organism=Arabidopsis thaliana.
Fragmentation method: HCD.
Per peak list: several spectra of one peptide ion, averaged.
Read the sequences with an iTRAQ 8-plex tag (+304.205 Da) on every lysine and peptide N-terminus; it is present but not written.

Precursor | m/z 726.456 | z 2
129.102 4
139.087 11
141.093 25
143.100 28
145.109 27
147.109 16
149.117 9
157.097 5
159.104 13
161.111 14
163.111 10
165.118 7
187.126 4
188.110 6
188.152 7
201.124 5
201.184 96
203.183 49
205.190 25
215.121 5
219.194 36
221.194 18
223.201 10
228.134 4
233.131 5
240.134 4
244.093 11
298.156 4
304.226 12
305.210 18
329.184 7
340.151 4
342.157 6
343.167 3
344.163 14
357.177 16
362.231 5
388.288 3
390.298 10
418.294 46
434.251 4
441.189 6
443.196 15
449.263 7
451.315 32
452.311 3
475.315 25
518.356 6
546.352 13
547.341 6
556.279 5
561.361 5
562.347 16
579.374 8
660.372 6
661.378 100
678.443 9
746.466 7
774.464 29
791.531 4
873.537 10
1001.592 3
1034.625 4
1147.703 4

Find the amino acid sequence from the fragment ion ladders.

Neutral mass 1450.897 Da (precursor m/z 726.456, 2+).

Take water plus a proton (19.018) as the start and read the y series from the C-terminus:
y1 451.315: +432.297 = K(+304.21)
y2 579.374: +128.059 = Q
y3 678.443: +99.069 = V
y4 791.531: +113.088 = L/I
y? 1034.625: +243.094 = possibly D + Q, or E + N, or G + W
What remains between the final y ion and the whole peptide (MH+)? 417.28 = L/I with the terminal +304.21

b series, N-terminal end first, starting from the mass of a proton (1.007):
b1 418.294: +417.287 = L/I with the terminal +304.21
b2 475.315: +57.021 = G
b3 546.352: +71.037 = A
b4 661.378: +115.026 = D
b5 774.464: +113.086 = L/I
b6 873.537: +99.073 = V
b7 1001.592: +128.055 = Q
Mass difference, last b ion to MH+ minus H2O: 432.30 = K(+304.21)

The peptide in the match is LGADIVQK, at 1450.897 Da by calculation. The mass differences alone cannot distinguish L from I.

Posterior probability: 0.99
Peak annotations:
244.093 → internal GAD
305.210 → cleaved tag
357.177 → internal GADI
390.298 → a1
418.294 → b1
451.315 → y1
452.311 → y1 13C
475.315 → b2
518.356 → a3
546.352 → b3
561.361 → y2-H2O
562.347 → y2-NH3
579.374 → y2
661.378 → b4
678.443 → y3
746.466 → a5
774.464 → b5
791.531 → y4
873.537 → b6
1001.592 → b7
1034.625 → y7